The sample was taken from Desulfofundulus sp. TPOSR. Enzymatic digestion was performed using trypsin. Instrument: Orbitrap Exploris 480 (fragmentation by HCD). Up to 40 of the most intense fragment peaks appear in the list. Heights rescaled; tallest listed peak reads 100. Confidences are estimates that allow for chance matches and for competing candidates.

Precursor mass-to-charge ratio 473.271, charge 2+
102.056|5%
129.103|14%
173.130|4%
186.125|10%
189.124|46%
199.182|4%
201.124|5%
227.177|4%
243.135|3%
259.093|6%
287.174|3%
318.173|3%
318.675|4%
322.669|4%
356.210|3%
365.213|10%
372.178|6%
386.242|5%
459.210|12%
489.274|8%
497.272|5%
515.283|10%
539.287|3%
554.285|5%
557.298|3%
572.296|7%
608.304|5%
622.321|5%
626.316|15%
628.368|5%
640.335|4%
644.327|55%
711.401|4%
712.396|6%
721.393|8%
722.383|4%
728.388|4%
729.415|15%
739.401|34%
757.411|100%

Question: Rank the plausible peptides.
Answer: GKTVEELLG (confidence 0.99)

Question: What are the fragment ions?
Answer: 102.056 (immonium E), 173.130 (internal TV-28), 186.125 (b(2)), 189.124 (y(2)), 199.182 (internal LL-28), 201.124 (internal TV), 227.177 (internal LL), 243.135 (internal EL), 259.093 (internal EE), 287.174 (b(3)), 322.669 (b(6)^2+), 372.178 (internal EEL), 386.242 (b(4)), 459.210 (internal TVEE), 497.272 (b(5)-18), 515.283 (b(5)), 626.316 (b(6)-18), 644.327 (b(6)), 729.415 (a(7)), 739.401 (b(7)-18), 757.411 (b(7))

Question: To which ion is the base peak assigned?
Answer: The m/z 757.411 peak is b(7), meaning the first 7 residues (GKTVEEL), charge 1+.

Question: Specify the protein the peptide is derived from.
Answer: Small ribosomal subunit protein uS5 (rpsE, A0A1M6G9G6, Desulfofundulus thermosubterraneus), residues 158 to 166.

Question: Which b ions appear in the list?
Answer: b2, b3, b4, b5, b6 and b7.

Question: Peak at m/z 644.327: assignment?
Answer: You are looking at b(6) at m/z 644.327, which corresponds to the first 6 residues (GKTVEE), charge 1+.